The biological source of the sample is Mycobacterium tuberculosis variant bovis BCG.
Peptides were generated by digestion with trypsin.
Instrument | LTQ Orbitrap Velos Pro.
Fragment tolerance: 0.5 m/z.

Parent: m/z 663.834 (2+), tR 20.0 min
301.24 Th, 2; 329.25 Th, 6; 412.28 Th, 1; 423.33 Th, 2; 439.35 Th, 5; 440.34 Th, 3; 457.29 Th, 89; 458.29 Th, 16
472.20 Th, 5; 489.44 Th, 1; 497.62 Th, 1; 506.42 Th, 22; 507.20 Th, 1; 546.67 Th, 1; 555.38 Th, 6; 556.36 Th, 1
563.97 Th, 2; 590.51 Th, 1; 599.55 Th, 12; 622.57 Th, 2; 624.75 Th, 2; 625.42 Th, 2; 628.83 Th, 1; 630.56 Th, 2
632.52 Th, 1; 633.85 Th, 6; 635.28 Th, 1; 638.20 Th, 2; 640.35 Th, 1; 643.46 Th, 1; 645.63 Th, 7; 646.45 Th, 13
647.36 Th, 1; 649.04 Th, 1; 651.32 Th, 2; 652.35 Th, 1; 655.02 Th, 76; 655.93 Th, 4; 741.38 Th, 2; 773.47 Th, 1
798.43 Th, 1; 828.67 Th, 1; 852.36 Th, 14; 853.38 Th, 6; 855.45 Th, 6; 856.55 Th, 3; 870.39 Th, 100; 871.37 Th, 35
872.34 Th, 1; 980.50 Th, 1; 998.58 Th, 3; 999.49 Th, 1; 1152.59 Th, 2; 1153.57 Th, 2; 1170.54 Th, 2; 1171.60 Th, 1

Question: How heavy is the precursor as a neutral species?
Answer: Subtract 1.00728 from the m/z and multiply the result by 2: 1325.653 Da.

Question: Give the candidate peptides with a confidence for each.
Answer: EADRWPDKPGR
Confidence: very strong, 99%

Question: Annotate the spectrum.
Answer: 329.25 (y(3)), 457.29 (y(4)), 855.45 (y(7)), 506.42 (y(8)^2), 599.55 (y(10)^2), 472.20 (b(4)), 870.39 (b(7)), 998.58 (b(8)), 1152.59 (b(10)), 439.35 (y(4)-H2O), 651.32 (y(6)-H2O), 852.36 (b(7)-H2O), 655.02 (prec-H2O^2), 458.29 (y(4) isotope), 856.55 (y(7) isotope), 871.37 (b(7) isotope), 999.49 (b(8) isotope), 1153.57 (b(10) isotope)

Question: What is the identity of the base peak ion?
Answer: You are looking at b(7) at m/z 870.39, which corresponds to the first 7 residues (EADRWPD), charge 1+.

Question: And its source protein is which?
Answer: Probable M18 family aminopeptidase 2 (apeB, P9WHT1), residues 39 to 49.

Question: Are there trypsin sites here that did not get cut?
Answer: The missed-cleavage count is 1, with no cut after R4.